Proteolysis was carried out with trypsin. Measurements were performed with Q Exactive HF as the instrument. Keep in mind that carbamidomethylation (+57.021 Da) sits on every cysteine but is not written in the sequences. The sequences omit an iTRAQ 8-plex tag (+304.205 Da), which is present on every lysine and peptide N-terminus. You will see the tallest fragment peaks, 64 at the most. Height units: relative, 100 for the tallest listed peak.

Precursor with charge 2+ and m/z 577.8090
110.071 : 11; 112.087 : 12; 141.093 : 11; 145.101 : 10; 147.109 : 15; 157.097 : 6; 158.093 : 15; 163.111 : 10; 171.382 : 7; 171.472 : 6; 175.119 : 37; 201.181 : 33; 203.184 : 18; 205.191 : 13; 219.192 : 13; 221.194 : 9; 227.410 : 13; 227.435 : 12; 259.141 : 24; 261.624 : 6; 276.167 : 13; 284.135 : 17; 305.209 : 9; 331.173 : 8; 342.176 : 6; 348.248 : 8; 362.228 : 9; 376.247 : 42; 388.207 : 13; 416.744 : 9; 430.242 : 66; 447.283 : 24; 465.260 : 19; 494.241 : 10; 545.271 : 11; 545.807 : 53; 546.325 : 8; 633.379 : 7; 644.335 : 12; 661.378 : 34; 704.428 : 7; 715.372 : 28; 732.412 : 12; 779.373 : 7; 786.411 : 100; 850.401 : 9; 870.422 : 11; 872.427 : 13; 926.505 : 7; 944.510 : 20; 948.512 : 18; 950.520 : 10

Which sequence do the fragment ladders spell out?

The 2+ precursor at m/z 577.8090 corresponds to a neutral mass of 1153.603 Da.

y-ion ladder, read starting at the C-terminus, from H2O plus a proton (19.018):
y1 175.119: +156.101 = R
y2 276.167: +101.048 = T
y4 494.241: +218.074 = maybe A + M(+15.99), or M + S; order not shown
y(n) 779.373: +285.132 = maybe E + R, or V + W; order not shown
Last y -> MH+ (whole peptide): 375.24 = A with the terminal +304.21

b ions, from the N-terminus, starting at a proton (1.007):
b1 376.247: +375.240 = A with the terminal +304.21
b2 447.283: +71.036 = A
b4 661.378: +214.095 = maybe D + V; order not shown
b5 732.412: +71.034 = A
Last b -> MH+ - H2O (whole peptide): 404.19 = residues not identified by this step

Between the cleavages of b 732.412 and y 276.167, by the precursor mass: 147.04 = M(+15.99)

These steps get as far as AA[214.095]AM(+15.99)TR, leaving the gaps open.

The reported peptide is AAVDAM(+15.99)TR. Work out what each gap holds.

- VD: calculated 214.095, observed 214.095
The whole peptide comes to 1153.607 Da, against 1153.603 measured.

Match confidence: 99%
Matched peaks: 112.09 [immonium R-17] | 158.09 [y1-17] | 175.12 [y1] | 259.14 [y2-17] | 276.17 [y2] | 305.21 [cleaved tag] | 348.25 [a1] | 376.25 [b1] | 430.24 [y4-64] | 447.28 [b2] | 494.24 [y4] | 545.81 [prec-64(2+)] | 644.34 [y6-64] | 661.38 [b4] | 715.37 [y7-64] | 732.41 [b5] | 779.37 [y7]